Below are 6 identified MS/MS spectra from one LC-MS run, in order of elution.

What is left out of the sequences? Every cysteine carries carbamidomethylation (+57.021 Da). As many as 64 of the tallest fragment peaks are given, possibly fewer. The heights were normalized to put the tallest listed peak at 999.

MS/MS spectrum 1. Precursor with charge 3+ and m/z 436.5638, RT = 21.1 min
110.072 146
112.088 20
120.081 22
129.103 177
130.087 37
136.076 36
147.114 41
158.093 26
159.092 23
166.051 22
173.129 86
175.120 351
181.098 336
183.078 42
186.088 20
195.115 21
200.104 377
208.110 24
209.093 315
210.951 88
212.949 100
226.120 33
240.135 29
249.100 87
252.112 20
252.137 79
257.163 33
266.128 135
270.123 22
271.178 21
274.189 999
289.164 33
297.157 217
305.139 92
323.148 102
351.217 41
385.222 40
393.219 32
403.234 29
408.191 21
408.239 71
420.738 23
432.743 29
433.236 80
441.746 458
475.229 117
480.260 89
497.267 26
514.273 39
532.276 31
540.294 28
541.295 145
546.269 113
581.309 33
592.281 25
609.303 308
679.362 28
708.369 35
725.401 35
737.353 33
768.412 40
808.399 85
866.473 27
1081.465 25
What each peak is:
175.120 y1+ +R
274.189 y2+ +V
403.234 y3+ +E
532.276 y4+ +E
393.219 y6++ +PR
441.746 y7++ +P
541.295 y9++ +AQ
158.093 y1-NH3+
257.163 y2-NH3+
385.222 y3-H2O+
768.412 y6-NH3+
432.743 y7-H2O++
433.236 y7-NH3++
497.267 y8-NH3++
581.309 y10-NH3++
209.093 b2-H2O+
408.191 b4-H2O+
195.115 internal PP
200.104 internal AQ
226.120 internal QP
297.157 internal PAQ
351.217 internal PPR
480.260 internal PPRE
609.303 internal PPREE
708.369 internal PPREEV
112.088 Imm-R-NH3
Rank 1: EPAQPPREEVR (prob. 0.99)
Chemical formula: C55H90N18O19
Calculated monoisotopic mass: 1306.6630 Da
Neutral mass: 1306.670 Da

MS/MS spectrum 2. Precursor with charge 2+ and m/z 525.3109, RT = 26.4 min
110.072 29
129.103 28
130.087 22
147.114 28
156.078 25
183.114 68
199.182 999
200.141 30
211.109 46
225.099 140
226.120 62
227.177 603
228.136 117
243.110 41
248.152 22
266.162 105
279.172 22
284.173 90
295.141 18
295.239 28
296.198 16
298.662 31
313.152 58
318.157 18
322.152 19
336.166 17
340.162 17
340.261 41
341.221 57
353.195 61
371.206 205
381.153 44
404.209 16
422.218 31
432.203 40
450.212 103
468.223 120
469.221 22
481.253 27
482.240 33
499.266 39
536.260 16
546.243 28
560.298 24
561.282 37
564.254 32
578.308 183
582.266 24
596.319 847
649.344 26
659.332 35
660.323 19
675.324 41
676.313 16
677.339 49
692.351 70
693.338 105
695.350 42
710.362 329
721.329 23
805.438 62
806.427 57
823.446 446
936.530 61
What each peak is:
147.114 y1+ +K
284.173 y2+ +H
371.206 y3+ +S
499.266 y4+ +Q
596.319 y5+ +P
298.662 y5++
710.362 y6+ +N
823.446 y7+ +L
936.530 y8+ +L
227.177 b2+ +IL
340.261 b3+ +L
129.103 y1-H2O+
130.087 y1-NH3+
266.162 y2-H2O+
353.195 y3-H2O+
481.253 y4-H2O+
482.240 y4-NH3+
578.308 y5-H2O+
692.351 y6-H2O+
693.338 y6-NH3+
805.438 y7-H2O+
806.427 y7-NH3+
199.182 a2+
200.141 internal LN-CO
225.099 internal SH
226.120 internal PQ
228.136 internal LN
295.141 internal PQS-H2O
313.152 internal PQS
340.162 internal NPQ
341.221 internal LLN
450.212 internal PQSH
110.072 Imm-H
Rank 1: ILLNPQSHK (prob. 0.99)
Chemical formula: C47H80N14O13
Calculated monoisotopic mass: 1048.6029 Da
Neutral mass: 1048.607 Da

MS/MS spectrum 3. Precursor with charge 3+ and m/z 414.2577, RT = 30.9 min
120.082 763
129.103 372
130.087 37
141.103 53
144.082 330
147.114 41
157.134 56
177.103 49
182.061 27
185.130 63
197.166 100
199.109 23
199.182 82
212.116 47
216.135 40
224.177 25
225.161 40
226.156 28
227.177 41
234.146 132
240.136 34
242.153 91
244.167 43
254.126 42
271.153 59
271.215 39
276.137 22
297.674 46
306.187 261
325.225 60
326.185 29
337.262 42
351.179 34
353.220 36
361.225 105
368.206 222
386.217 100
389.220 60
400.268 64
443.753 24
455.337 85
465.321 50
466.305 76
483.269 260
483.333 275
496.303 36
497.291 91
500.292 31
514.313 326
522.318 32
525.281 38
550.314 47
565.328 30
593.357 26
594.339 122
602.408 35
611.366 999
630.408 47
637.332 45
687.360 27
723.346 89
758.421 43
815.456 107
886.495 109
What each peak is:
147.114 y1+ +K
244.167 y2+ +P
400.268 y3+ +R
514.313 y4+ +N
611.366 y5+ +P
306.187 y5++
815.456 y7+ +GF
886.495 y8+ +A
443.753 y8++
500.292 y9++ +L
483.333 b5+
630.408 b6+ +F
129.103 y1-H2O+
130.087 y1-NH3+
226.156 y2-H2O+
496.303 y4-H2O+
497.291 y4-NH3+
594.339 y5-NH3+
297.674 y5-NH3++
224.177 b2-H2O+
225.161 b2-NH3+
337.262 b3-H2O+
465.321 b5-H2O+
466.305 b5-NH3+
455.337 a5+
602.408 a6+
157.134 internal LA-CO
185.130 internal LA
199.182 internal IL-CO
227.177 internal IL
242.153 internal LAG
271.153 internal NR
276.137 internal AGF
368.206 internal PNR
389.220 internal LAGF
120.082 Imm-F
Rank 1: KILAGFPNRPK (prob. 0.99)
Chemical formula: C58H97N17O13
Calculated monoisotopic mass: 1239.7452 Da
Neutral mass: 1239.751 Da

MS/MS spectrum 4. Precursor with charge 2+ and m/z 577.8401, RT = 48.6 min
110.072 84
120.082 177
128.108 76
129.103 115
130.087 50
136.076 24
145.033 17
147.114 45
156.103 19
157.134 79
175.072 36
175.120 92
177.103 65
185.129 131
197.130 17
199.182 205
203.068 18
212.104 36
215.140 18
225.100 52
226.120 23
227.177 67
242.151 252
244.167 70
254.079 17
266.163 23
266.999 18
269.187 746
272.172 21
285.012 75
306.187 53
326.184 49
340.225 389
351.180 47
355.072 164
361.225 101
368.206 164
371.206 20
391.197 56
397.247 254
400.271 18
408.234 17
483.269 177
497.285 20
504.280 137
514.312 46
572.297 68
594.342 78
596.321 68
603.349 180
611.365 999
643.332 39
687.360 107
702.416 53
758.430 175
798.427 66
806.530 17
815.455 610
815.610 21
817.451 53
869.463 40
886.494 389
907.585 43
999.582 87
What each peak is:
147.114 y1+ +K
244.167 y2+ +P
400.271 y3+ +R
514.312 y4+ +N
611.365 y5+ +P
306.187 y5++
758.430 y6+ +F
815.455 y7+ +G
408.234 y7++
886.494 y8+ +A
999.582 y9+ +L
156.103 b1+ +[+42.0106]-I
269.187 b2+ +L
340.225 b3+ +A
397.247 b4+ +G
129.103 y1-H2O+
130.087 y1-NH3+
497.285 y4-NH3+
594.342 y5-NH3+
371.206 y6-NH3++
798.427 y7-NH3+
869.463 y8-NH3+
128.108 a1+
157.134 internal LA-CO
185.129 internal LA
212.104 internal PN
242.151 internal LAG
368.206 internal PNR
120.082 Imm-F
Rank 1: [+42.0106]-ILAGFPNRPK (prob. 0.99)
Chemical formula: C54H87N15O13
Calculated monoisotopic mass: 1153.6608 Da
Neutral mass: 1153.666 Da

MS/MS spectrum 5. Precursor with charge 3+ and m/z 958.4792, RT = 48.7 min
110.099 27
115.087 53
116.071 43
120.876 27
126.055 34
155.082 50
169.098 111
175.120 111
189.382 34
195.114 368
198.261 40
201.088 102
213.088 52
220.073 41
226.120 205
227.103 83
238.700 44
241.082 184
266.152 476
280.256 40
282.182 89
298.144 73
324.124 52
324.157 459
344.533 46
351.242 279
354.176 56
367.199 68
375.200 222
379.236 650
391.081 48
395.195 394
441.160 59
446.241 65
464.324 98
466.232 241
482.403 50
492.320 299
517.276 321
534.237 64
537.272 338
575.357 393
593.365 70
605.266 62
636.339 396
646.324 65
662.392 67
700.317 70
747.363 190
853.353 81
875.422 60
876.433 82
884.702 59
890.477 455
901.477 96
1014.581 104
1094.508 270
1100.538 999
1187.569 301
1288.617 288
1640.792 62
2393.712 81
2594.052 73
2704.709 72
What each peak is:
175.120 y1+ +R
375.200 y3+ +AE
446.241 y4+ +A
517.276 y5+ +A
646.324 y6+ +E
747.363 y7+ +T
875.422 y8+ +Q
1100.538 y10+ +PQ
1187.569 y11+ +S
890.477 y17++
853.353 b8+
1094.508 b11+ +AAV
1288.617 b13+ +PP
241.082 b2-H2O+
441.160 b4-H2O+
266.152 internal APP
282.182 internal PAL
298.144 internal EAP
324.157 internal PPE
354.176 internal PQQ
379.236 internal PPAL
395.195 internal EAPP
466.232 internal PPEAA
492.320 internal PPALL
537.272 internal PPEAAA
593.365 internal PPALLT
Rank 1: EEEAPPEAAAVPPALLTSPQQTEAAAER (prob. 0.90)
Chemical formula: C123H197N33O46
Calculated monoisotopic mass: 2872.4090 Da
Neutral mass: 2872.416 Da

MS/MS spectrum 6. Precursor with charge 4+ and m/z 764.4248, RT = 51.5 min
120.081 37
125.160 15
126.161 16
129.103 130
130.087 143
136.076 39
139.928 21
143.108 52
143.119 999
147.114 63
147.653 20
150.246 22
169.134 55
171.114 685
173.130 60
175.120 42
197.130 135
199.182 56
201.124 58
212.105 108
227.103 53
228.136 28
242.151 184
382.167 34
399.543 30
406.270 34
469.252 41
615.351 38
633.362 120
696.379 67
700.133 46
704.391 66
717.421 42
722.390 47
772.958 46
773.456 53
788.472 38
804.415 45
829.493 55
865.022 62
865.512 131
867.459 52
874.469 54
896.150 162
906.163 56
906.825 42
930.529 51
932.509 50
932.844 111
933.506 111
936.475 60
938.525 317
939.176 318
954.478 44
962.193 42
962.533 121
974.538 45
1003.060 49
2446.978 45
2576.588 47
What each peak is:
147.114 y1+ +K
633.362 y5+
772.958 y13++
829.493 y14++ +L
865.022 y15++ +A
930.529 y16++ +M
906.163 y24+++
938.525 y25+++ +P
962.193 y26+++ +A
171.114 b2+ +GL
242.151 b3+ +A
932.509 b26+++
129.103 y1-H2O+
130.087 y1-NH3+
615.351 y5-H2O+
143.119 a2+
212.105 internal PN
227.103 internal PE
228.136 internal LN
469.252 internal PNTR
696.379 internal PNTRLN
120.081 Imm-F
773.456 y13++ 13C
932.844 b26+++ 13C
962.533 y26+++ 13C
Rank 1: GLAPNTRLNNGSMALIIARNTSRPEFIK (prob. 0.90)
Chemical formula: C132H224N42O39S
Calculated monoisotopic mass: 3053.6557 Da
Neutral mass: 3053.670 Da

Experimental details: The sample comes from Homo sapiens. The sample was digested using trypsin. Fragmented using HCD.